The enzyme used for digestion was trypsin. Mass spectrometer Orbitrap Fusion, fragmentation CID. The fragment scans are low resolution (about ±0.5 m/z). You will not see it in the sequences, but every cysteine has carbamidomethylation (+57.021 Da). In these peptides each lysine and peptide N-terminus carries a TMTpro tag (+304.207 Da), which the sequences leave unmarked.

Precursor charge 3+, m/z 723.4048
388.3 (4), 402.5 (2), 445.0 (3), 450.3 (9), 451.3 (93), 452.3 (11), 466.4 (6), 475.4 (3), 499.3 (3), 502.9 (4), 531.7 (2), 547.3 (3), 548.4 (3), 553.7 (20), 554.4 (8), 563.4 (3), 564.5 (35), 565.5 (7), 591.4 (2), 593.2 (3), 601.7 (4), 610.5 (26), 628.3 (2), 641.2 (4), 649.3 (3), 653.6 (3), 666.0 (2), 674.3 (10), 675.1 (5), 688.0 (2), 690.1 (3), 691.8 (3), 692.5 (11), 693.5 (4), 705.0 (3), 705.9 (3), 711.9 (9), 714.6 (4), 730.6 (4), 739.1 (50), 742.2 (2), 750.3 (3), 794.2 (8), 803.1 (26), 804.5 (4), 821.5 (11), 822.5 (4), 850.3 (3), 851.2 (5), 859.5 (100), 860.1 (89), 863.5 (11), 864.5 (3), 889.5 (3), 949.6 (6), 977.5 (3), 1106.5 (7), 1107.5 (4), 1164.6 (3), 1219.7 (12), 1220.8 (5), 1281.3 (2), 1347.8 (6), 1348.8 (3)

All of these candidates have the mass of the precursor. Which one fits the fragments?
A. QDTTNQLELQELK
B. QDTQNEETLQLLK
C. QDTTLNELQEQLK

C; QDTTLNELQEQLK. The b and y ions that match come to 9 for A, 4 for B and 16 for C.

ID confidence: confident
Fragment annotation: 451.3 y1, 564.5 y2, 692.5 y3, 821.5 y4, 949.6 y5, 653.6 y8^2, 548.4 b2, 649.3 b3, 750.3 b4, 863.5 b5, 977.5 b6, 1106.5 b7, 553.7 b7^2, 1219.7 b8, 610.5 b8^2, 1347.8 b9, 674.3 b9^2, 739.1 b10^2, 803.1 b11^2, 859.5 b12^2, 804.5 y4-NH3, 452.3 y1+i, 565.5 y2+i, 693.5 y3+i, 822.5 y4+i, 864.5 b5+i, 1107.5 b7+i, 1220.8 b8+i, 1348.8 b9+i